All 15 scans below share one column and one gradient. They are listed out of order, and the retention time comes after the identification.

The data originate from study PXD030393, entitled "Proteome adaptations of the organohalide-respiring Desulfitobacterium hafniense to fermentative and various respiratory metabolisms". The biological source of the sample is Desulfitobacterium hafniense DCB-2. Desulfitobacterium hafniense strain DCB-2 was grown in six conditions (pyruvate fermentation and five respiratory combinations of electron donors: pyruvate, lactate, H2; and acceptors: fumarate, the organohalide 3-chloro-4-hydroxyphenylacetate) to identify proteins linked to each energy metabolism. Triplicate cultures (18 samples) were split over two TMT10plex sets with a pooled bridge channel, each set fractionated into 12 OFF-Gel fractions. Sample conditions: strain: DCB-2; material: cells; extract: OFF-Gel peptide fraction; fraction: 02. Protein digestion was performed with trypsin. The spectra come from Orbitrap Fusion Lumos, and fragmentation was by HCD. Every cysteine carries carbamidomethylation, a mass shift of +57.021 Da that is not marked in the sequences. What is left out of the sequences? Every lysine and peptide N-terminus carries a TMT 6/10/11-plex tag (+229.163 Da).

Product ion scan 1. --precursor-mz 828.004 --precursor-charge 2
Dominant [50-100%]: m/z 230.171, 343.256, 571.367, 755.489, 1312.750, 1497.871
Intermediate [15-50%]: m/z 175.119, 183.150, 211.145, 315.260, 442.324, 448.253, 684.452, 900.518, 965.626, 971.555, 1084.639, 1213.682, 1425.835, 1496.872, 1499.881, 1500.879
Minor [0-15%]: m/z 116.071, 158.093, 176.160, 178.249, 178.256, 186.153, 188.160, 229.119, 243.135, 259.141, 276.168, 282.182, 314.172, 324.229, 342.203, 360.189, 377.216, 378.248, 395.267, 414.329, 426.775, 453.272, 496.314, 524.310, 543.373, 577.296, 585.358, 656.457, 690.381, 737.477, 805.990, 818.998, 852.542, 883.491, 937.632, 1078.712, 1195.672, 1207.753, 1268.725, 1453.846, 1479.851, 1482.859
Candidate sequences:
1. LVEIAPILEATTR (confidence 99%)
Interpreted peaks:
y1 +R 175.119
y2 +T 276.168
y3 +T 377.216
y4 +A 448.253
y5 +E 577.296
y6 +L 690.381
y8 +PI 900.518
y9 +A 971.555
y10 +I 1084.639
y11 +E 1213.682
y12 +V 1312.750
b1 +L 343.256
b2 +V 442.324
b3 +E 571.367
b4 +I 684.452
b5 +A 755.489
b6 +P 852.542
b7 +I 965.626
b8 +L 1078.712
b9 +E 1207.753
y1-NH3 158.093
y2-NH3 259.141
y3-NH3 360.189
y8-NH3 883.491
y11-H2O 1195.672
b5-H2O 737.477
a1 315.260
a2 414.329
a3 543.373
a4 656.457
a7 937.632
p-H2O^2+ 818.998
internal-PI-CO 183.150
internal-PI 211.145
internal-VE 229.119
internal-EI 243.135
internal-IAP 282.182
internal-EIA 314.172
internal-PIL 324.229
internal-VEI 342.203
internal-IAPI 395.267
internal-PILE 453.272
internal-PILEA 524.310
intact tag 230.171
tR = 116.4 min

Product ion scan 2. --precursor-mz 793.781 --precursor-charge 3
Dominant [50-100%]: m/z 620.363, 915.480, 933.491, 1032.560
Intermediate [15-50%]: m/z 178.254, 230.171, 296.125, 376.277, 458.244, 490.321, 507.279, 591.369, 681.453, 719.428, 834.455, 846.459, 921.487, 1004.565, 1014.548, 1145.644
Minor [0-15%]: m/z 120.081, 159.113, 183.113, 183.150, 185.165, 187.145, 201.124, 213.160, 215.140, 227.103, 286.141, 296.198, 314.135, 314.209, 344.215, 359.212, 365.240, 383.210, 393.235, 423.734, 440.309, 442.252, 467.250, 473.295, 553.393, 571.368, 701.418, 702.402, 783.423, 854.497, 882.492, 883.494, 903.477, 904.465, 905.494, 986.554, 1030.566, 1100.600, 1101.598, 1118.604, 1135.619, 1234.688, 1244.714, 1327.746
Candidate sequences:
1. YNLPESVIVTLSDQTNK (confidence 99%)
Interpreted peaks:
y1 +K 376.277
y2 +N 490.321
y3 +T 591.369
y4 +Q 719.428
y5 +D 834.455
y6 +S 921.487
y8 +TL 1135.619
y9 +V 1234.688
b1 +Y 393.235
b2 +N 507.279
b3 +L 620.363
b5 +PE 846.459
b6 +S 933.491
b7 +V 1032.560
b8 +I 1145.644
b9 +V 1244.714
y2-NH3 473.295
y4-H2O 701.418
y4-NH3 702.402
y6-H2O 903.477
y6-NH3 904.465
b6-H2O 915.480
b7-H2O 1014.548
b10-H2O 1327.746
a1 365.240
a6 905.494
a7 1004.565
internal-VT-H2O 183.113
internal-VI-CO 185.165
internal-TL-CO 187.145
internal-VT 201.124
internal-VI 213.160
internal-TL 215.140
internal-PE 227.103
internal-PES-H2O 296.125
internal-IVT-H2O 296.198
internal-PES 314.135
internal-IVT 314.209
intact tag 230.171
tR = 114.9 min

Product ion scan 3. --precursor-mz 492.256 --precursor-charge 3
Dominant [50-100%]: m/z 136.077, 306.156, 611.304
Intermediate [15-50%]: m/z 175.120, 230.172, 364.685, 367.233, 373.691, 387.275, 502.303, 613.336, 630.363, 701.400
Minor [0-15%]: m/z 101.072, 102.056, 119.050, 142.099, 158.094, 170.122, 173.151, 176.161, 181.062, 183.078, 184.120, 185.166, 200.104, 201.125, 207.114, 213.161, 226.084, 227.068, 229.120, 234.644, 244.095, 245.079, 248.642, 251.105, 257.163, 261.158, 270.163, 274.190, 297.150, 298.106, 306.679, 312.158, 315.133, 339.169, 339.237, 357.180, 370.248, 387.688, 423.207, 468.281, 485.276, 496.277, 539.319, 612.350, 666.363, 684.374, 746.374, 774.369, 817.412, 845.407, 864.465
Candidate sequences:
1. HEDYAQDIVR (confidence 99%)
Interpreted peaks:
y1 +R 175.120
y2 +V 274.190
y3 +I 387.275
y4 +D 502.303
y5 +Q 630.363
y6 +A 701.400
y7 +Y 864.465
b1 +H 367.233
b1^2+ 184.120
b2 +E 496.277
b2^2+ 248.642
b3 +D 611.304
b3^2+ 306.156
b4 +Y 774.369
b4^2+ 387.688
b5 +A 845.407
b5^2+ 423.207
y1-NH3 158.094
y2-NH3 257.163
y3-NH3 370.248
y4-NH3 485.276
y5-H2O 612.350
y5-NH3 613.336
y5-H2O^2+ 306.679
y6-NH3 684.374
b3-H2O^2+ 297.150
a1 339.237
a2 468.281
a4 746.374
a5 817.412
internal-IV-CO 185.166
internal-AQ 200.104
internal-DI-CO 201.125
internal-IV 213.161
internal-ED-H2O 227.068
internal-DI 229.120
internal-QD 244.095
internal-ED 245.079
internal-AQD 315.133
internal-QDI 357.180
Q immonium 101.072
E immonium 102.056
Y immonium 136.077
intact tag 230.172
tR = 60.6 min

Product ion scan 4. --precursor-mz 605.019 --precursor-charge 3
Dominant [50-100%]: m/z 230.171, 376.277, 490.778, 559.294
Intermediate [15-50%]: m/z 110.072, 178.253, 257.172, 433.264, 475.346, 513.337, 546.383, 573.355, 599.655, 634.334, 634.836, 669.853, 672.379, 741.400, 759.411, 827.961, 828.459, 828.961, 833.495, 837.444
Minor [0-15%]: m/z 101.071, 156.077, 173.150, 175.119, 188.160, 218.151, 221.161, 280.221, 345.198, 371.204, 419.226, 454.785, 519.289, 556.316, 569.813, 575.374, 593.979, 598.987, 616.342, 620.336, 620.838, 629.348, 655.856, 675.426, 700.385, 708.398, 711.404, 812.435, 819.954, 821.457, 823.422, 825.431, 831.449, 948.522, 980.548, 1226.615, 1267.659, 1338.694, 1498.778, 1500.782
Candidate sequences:
1. KYDDGTEAVK (confidence 99%)
Interpreted peaks:
y1 +K 376.277
y2 +V 475.346
y3 +A 546.383
y4 +E 675.426
y6 +GT 833.495
y7 +D 948.522
y9 +YD 1226.615
b3^2+ +KYD 433.264
b4 +D 980.548
b4^2+ 490.778
b5^2+ +G 519.289
b6^2+ +T 569.813
b7 +E 1267.659
b7^2+ 634.334
b8 +A 1338.694
b8^2+ 669.853
intact tag 230.171
b7^2+ isotope 634.836
tR = 62.0 min

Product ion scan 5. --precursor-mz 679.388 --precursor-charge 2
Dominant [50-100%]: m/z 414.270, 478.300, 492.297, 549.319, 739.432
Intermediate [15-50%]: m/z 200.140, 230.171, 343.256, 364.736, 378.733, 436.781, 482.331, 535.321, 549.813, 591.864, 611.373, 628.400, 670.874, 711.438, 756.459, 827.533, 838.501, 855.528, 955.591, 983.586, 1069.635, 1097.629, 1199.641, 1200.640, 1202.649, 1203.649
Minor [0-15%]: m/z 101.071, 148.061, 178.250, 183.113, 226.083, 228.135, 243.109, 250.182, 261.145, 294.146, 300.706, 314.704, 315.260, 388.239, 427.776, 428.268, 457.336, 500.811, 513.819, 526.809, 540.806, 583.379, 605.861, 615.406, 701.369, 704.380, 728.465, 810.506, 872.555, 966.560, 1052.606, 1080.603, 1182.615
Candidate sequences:
1. IREQVQNLE (confidence 99%)
Interpreted peaks:
y1 +E 148.061
y2 +L 261.145
b1 +I 343.256
b3 +RE 628.400
b4 +Q 756.459
b4^2+ 378.733
b5 +V 855.528
b5^2+ 428.268
b6 +Q 983.586
b6^2+ 492.297
b7 +N 1097.629
b7^2+ 549.319
b8^2+ +L 605.861
b2-NH3 482.331
b3-NH3 611.373
b4-NH3 739.432
b5-NH3 838.501
b6-NH3 966.560
b7-NH3 1080.603
b7-NH3^2+ 540.806
a1 315.260
a4 728.465
a5 827.533
a6 955.591
a7 1069.635
p-NH3^2+ 670.874
internal-QV-CO 200.140
internal-QV 228.135
internal-QN 243.109
Q immonium 101.071
intact tag 230.171
tR = 68.2 min

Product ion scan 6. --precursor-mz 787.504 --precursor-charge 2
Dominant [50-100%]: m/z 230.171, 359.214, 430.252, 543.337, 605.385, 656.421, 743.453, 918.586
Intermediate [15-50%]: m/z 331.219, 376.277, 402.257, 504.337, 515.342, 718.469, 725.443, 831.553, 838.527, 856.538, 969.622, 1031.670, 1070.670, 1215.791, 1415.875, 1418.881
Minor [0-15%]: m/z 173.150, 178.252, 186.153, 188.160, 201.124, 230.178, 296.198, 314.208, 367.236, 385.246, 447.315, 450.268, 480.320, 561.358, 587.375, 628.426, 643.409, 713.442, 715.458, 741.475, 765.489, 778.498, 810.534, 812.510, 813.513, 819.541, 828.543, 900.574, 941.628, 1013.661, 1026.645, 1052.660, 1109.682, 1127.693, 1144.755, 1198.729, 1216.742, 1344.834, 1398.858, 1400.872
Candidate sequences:
1. EALLSLLTGAK (confidence 99%)
Interpreted peaks:
y1 +K 376.277
y2 +A 447.315
y3 +G 504.337
y4 +T 605.385
y5 +L 718.469
y6 +L 831.553
y7 +S 918.586
y8 +L 1031.670
y9 +L 1144.755
y10 +A 1215.791
b1 +E 359.214
b2 +A 430.252
b3 +L 543.337
b4 +L 656.421
b5 +S 743.453
b6 +L 856.538
b7 +L 969.622
b8 +T 1070.670
b9 +G 1127.693
b10 +A 1198.729
y4-H2O 587.375
y7-H2O 900.574
y8-H2O 1013.661
b5-H2O 725.443
b6-H2O 838.527
b8-H2O 1052.660
b9-H2O 1109.682
a1 331.219
a2 402.257
a3 515.342
a4 628.426
a5 715.458
a6 828.543
a7 941.628
p-H2O^2+ 778.498
internal-LS 201.124
internal-LLS-H2O 296.198
internal-LLS 314.208
internal-ALLS 385.246
intact tag 230.171
tR = 119.6 min

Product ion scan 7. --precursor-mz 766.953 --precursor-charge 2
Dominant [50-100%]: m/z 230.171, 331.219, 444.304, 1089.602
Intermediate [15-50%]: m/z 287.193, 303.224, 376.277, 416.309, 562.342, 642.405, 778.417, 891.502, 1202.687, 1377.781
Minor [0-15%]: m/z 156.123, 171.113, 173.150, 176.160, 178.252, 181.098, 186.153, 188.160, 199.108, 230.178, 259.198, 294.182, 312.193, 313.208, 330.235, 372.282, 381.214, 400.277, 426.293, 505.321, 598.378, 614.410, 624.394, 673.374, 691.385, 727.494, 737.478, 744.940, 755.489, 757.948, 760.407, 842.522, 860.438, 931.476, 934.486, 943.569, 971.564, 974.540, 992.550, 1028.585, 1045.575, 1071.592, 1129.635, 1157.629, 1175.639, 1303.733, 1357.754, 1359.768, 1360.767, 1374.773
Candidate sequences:
1. TLPTISEGEK (confidence 99%)
Interpreted peaks:
y1 +K 376.277
y2 +E 505.321
y3 +G 562.342
y4 +E 691.385
y5 +S 778.417
y6 +I 891.502
y7 +T 992.550
y8 +P 1089.602
y9 +L 1202.687
b1 +T 331.219
b2 +L 444.304
b4 +PT 642.405
b5 +I 755.489
b6 +S 842.522
b7 +E 971.564
b8 +G 1028.585
b9 +E 1157.629
y4-H2O 673.374
y5-H2O 760.407
y7-H2O 974.540
y8-H2O 1071.592
b2-H2O 426.293
b4-H2O 624.394
b5-H2O 737.478
a1 303.224
a2 416.309
a4 614.410
a5 727.494
a7 943.569
a9 1129.635
p-H2O^2+ 757.948
internal-PT-CO 171.113
internal-PT-H2O 181.098
internal-PT 199.108
internal-LPT-H2O 294.182
internal-LPT 312.193
intact tag 230.171
tR = 79.3 min

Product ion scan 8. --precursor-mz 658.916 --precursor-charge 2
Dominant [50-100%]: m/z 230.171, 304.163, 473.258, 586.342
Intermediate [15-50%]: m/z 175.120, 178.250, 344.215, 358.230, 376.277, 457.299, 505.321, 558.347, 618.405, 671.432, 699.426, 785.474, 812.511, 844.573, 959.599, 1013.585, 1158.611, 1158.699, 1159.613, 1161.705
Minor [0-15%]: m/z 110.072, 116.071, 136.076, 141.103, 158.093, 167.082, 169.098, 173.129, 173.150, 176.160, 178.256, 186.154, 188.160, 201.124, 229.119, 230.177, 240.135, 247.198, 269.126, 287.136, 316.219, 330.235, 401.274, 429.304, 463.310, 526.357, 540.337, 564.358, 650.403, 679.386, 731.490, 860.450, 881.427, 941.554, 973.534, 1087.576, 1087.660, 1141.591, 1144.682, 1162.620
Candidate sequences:
1. QDLIIEK (confidence 99%)
Interpreted peaks:
y1 +K 376.277
y2 +E 505.321
y3 +I 618.405
y4 +I 731.490
y5 +L 844.573
y6 +D 959.599
b1 +Q 358.230
b2 +D 473.258
b3 +L 586.342
b4 +I 699.426
b5 +I 812.511
b6 +E 941.554
a1 330.235
a3 558.347
p-NH3^2+ 650.403
intact tag 230.171
Probable second peptide in the scan: NLTLNLDER (2+, m/z 658.88): y1 175.120, y2 304.163, b2 457.299, b4 671.432, b5 785.474, y7 860.450, y8 973.534, b7 1013.585
tR = 82.6 min

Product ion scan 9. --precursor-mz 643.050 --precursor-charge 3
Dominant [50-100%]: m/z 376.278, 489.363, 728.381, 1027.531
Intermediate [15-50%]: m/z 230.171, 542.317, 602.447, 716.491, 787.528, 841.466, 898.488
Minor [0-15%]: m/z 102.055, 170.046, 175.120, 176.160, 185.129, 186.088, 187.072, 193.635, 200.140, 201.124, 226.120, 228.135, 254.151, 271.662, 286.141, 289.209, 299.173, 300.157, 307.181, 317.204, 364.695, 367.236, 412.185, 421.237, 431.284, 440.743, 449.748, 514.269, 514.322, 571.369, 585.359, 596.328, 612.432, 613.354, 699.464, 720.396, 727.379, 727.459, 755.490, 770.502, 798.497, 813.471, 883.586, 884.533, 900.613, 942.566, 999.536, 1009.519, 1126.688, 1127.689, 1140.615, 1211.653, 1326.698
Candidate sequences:
1. SPQADLGELANLIK (confidence 99%)
Interpreted peaks:
y1 +K 376.278
y2 +I 489.363
y3 +L 602.447
y4 +N 716.491
y5 +A 787.528
y6 +L 900.613
b1 +S 317.204
b3 +PQ 542.317
b4 +A 613.354
b5 +D 728.381
b6 +L 841.466
b7 +G 898.488
b8 +E 1027.531
b9 +L 1140.615
b10 +A 1211.653
y4-NH3 699.464
y5-NH3 770.502
y6-NH3 883.586
b4-NH3 596.328
b8-H2O 1009.519
a1 289.209
a3 514.322
a4 585.359
a6 813.471
a8 999.536
internal-LA 185.129
internal-AN 186.088
internal-AD 187.072
internal-NL-CO 200.140
internal-PQ 226.120
internal-NL 228.135
internal-DLG 286.141
internal-LAN 299.173
internal-ADL 300.157
internal-PQAD 412.185
E immonium 102.055
intact tag 230.171
Probable second peptide in the scan: LVEIAEILR (2+, m/z 642.91): y1 175.120, b3 571.369, b5 755.490, b6 884.533, y8 942.566
tR = 116.2 min

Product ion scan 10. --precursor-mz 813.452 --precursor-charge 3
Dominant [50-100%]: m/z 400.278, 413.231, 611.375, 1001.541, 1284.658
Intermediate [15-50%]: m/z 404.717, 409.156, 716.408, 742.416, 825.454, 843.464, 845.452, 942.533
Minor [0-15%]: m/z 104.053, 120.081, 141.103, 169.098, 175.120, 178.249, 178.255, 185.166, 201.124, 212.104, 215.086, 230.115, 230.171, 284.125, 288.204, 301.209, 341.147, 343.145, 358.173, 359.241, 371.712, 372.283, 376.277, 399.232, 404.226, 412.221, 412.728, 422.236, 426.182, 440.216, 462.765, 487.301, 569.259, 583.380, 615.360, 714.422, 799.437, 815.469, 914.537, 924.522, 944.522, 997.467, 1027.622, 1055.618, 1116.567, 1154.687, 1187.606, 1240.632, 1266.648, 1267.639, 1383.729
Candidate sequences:
1. AVPNMTVLVPADGVETQQAIR (confidence 99%)
Interpreted peaks:
y1 +R 175.120
y2 +I 288.204
y3 +A 359.241
y4 +Q 487.301
y5 +Q 615.360
y6 +T 716.408
y7 +E 845.452
y8 +V 944.522
y9 +G 1001.541
y10 +D 1116.567
y11 +A 1187.606
y12 +P 1284.658
y13 +V 1383.729
b1 +A 301.209
b2 +V 400.278
b4 +PN 611.375
b5 +M 742.416
b6 +T 843.464
b7 +V 942.533
b8 +L 1055.618
b9 +V 1154.687
y12-H2O 1266.648
y12-NH3 1267.639
b6-H2O 825.454
b7-H2O 924.522
a2 372.283
a4 583.380
a5 714.422
a6 815.469
a7 914.537
a8 1027.622
internal-PA-CO 141.103
internal-PA 169.098
internal-TV 201.124
internal-PN 212.104
internal-TQ 230.115
internal-PAD 284.125
internal-PADG 341.147
internal-PNM 343.145
internal-TQQ 358.173
internal-PADGV 440.216
internal-PADGVE 569.259
M immonium 104.053
intact tag 230.171
tR = 101.5 min

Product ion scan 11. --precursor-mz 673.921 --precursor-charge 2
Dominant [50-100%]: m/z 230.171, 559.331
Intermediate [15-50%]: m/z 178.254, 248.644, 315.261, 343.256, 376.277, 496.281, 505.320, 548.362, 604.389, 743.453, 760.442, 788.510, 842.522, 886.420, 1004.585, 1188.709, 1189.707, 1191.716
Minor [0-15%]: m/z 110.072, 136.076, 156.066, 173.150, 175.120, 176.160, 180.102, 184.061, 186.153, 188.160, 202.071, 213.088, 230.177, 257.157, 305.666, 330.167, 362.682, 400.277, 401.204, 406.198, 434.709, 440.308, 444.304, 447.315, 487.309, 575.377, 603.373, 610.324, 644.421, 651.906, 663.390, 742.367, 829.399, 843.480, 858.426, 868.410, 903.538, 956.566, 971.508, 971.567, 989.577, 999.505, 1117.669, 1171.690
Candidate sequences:
1. LTDIAVEK (confidence 99%)
Interpreted peaks:
y1 +K 376.277
y2 +E 505.320
y3 +V 604.389
y5 +IA 788.510
y6 +D 903.538
y7 +T 1004.585
b1 +L 343.256
b2 +T 444.304
b3 +D 559.331
b5 +IA 743.453
b6 +V 842.522
b7 +E 971.567
y2-H2O 487.309
a1 315.261
internal-TDI 330.167
internal-TDIA 401.204
intact tag 230.171
tR = 86.6 min

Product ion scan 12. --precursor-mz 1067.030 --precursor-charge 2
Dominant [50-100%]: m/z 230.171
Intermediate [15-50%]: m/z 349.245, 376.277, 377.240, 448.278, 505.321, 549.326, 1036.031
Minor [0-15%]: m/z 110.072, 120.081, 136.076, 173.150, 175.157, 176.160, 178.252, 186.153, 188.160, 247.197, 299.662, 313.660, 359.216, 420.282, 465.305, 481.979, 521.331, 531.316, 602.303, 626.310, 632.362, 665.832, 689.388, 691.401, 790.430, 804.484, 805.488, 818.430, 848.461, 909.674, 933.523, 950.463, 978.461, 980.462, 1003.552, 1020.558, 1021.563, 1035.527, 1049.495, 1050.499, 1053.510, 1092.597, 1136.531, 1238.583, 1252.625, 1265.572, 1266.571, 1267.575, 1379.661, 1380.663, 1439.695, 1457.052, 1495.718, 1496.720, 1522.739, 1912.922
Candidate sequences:
1. FATM[Oxidation]GECASELWEK (confidence 99%)
Interpreted peaks:
y1 +K 376.277
y2 +E 505.321
y3 +W 691.401
y4 +L 804.484
y5 +E 933.523
y6 +S 1020.558
y9 +ECA 1380.663
b1 +F 377.240
b2 +A 448.278
b3 +T 549.326
b3-H2O 531.316
b4-CH4SO 632.362
b5-CH4SO 689.388
b6-CH4SO 818.430
b7-CH4SO 978.461
b8-CH4SO 1049.495
b9-CH4SO 1136.531
b10-CH4SO 1265.572
a1 349.245
a2 420.282
a3 521.331
F immonium 120.081
intact tag 230.171
y4 isotope 805.488
y6 isotope 1021.563
b8-CH4SO isotope 1050.499
tR = 94.4 min

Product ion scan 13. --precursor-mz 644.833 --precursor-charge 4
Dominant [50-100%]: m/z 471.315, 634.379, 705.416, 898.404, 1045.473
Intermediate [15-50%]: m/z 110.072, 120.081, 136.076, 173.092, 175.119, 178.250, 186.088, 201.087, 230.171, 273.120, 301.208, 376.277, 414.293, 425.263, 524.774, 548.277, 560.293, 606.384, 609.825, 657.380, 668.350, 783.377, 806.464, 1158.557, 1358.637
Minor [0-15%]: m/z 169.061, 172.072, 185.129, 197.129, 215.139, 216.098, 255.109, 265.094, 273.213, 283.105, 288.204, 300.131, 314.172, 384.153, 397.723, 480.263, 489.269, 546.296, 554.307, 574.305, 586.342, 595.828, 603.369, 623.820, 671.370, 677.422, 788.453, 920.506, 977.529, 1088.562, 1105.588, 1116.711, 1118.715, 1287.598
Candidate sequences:
1. ALGYATNGQIAELFDDNEHIR (confidence 99%)
Interpreted peaks:
y1 +R 175.119
y2 +I 288.204
y3 +H 425.263
y4 +E 554.307
y5 +N 668.350
y6 +D 783.377
y7 +D 898.404
y8 +F 1045.473
y9 +L 1158.557
y10 +E 1287.598
y11 +A 1358.637
b1 +A 301.208
b2 +L 414.293
b3 +G 471.315
b4 +Y 634.379
b5 +A 705.416
b6 +T 806.464
b7 +N 920.506
b8 +G 977.529
b9 +Q 1105.588
b6-H2O 788.453
b9-NH3 1088.562
a1 273.213
a4 606.384
a5 677.422
internal-NG 172.072
internal-AT 173.092
internal-IA 185.129
internal-GQ 186.088
internal-AE 201.087
internal-TN 216.098
internal-TNG-H2O 255.109
internal-TNG 273.120
internal-NGQ 300.131
internal-IAE 314.172
H immonium 110.072
F immonium 120.081
Y immonium 136.076
intact tag 230.171
tR = 100.8 min

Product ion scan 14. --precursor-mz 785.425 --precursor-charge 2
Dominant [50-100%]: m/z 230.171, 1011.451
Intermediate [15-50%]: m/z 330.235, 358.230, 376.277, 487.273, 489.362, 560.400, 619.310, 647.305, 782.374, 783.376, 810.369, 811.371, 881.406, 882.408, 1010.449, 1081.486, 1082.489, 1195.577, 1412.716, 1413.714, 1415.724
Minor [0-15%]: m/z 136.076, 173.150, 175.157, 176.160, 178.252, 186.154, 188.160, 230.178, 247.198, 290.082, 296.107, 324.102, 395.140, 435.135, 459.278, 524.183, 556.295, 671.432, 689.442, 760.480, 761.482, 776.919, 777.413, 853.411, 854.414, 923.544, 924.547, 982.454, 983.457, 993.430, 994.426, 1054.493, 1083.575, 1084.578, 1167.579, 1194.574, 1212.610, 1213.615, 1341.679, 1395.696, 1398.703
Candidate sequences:
1. QECYAEALK (confidence 99%)
Interpreted peaks:
y1 +K 376.277
y2 +L 489.362
y3 +A 560.400
y4 +E 689.442
y5 +A 760.480
y6 +Y 923.544
y7 +C 1083.575
y8 +E 1212.610
b1 +Q 358.230
b2 +E 487.273
b3 +C 647.305
b4 +Y 810.369
b5 +A 881.406
b6 +E 1010.449
b7 +A 1081.486
b8 +L 1194.574
y4-H2O 671.432
b6-NH3 993.430
a1 330.235
a2 459.278
a3 619.310
a4 782.374
a5 853.411
a6 982.454
internal-EC 290.082
internal-CY-CO 296.107
internal-CY 324.102
internal-CYA 395.140
internal-ECYA 524.183
Y immonium 136.076
intact tag 230.171
b6-NH3 isotope 994.426
tR = 73.1 min

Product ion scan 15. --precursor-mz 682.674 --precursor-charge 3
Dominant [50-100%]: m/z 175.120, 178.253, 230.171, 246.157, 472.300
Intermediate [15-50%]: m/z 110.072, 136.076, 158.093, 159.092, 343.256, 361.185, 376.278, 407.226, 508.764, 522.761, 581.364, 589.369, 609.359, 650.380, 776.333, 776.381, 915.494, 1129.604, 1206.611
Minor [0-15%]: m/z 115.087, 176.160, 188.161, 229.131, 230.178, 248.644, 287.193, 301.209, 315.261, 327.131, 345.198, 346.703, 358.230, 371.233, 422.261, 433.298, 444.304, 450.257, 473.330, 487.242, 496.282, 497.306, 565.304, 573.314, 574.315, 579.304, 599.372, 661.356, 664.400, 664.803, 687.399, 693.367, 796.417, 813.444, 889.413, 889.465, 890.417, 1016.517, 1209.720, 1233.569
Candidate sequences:
1. QRPSDCAILNWDDAR (confidence 99%)
Interpreted peaks:
y1 +R 175.120
y2 +A 246.157
y3 +D 361.185
y6 +NWD 776.333
y7 +L 889.413
y10 +CAI 1233.569
b1 +Q 358.230
b5 813.444
b5^2+ 407.226
b6^2+ +C 487.242
b7^2+ +A 522.761
b8^2+ +I 579.304
y1-NH3 158.093
y2-NH3 229.131
b2-NH3 497.306
b5-NH3 796.417
W immonium 159.092
intact tag 230.171
y7 isotope 890.417
tR = 78.2 min